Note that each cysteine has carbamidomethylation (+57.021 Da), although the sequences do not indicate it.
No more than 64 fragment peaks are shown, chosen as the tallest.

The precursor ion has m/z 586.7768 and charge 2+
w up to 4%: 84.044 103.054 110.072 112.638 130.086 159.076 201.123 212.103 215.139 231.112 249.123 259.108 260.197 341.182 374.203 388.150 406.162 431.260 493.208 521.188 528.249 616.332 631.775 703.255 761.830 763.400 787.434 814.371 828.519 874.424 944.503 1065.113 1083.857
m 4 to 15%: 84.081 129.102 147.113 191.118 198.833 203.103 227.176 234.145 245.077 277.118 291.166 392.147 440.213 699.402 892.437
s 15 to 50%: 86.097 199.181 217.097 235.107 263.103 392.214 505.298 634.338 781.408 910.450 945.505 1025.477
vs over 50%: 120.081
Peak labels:
* 147.113 = y1 +K
* 234.145 = y2 +S
* 291.166 = y3 +G
* 392.214 = y4 +T
* 505.298 = y5 +I
* 634.338 = y6 +E
* 781.408 = y7 +F
* 910.450 = y8 +E
* 1025.477 = y9 +D
* 263.103 = b2 +FD
* 392.147 = b3 +E
* 129.102 = y1-H2O
* 130.086 = y1-NH3
* 374.203 = y4-H2O
* 616.332 = y6-H2O
* 763.400 = y7-H2O
* 892.437 = y8-H2O
* 235.107 = a2
* 159.076 = internal TG
* 215.139 = internal IT
* 245.077 = internal DE
* 249.123 = internal EF-CO
* 259.108 = internal EF-H2O
* 277.118 = internal EF
* 388.150 = internal EFE-H2O
* 406.162 = internal EFE
* 521.188 = internal DEFE
* 84.044 = Imm-E-H2O
* 84.081 = Imm-K-NH3
* 86.097 = Imm-L/I
* 120.081 = Imm-F
Assignment: FDEFEITGSK
Estimated confidence: 99%
Modified residues: none; Theoretical neutral mass: 1171.5397 Da; Precursor error: -0.6 ppm; Matched intensity: 76%; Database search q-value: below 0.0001; Protein's organism: Schistosoma mansoni; Neutral mass: 1171.539 Da; Order not fixed by the main ion series: none

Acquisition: In terms of species, the sample is from Schistosoma mansoni. The sample was digested using trypsin.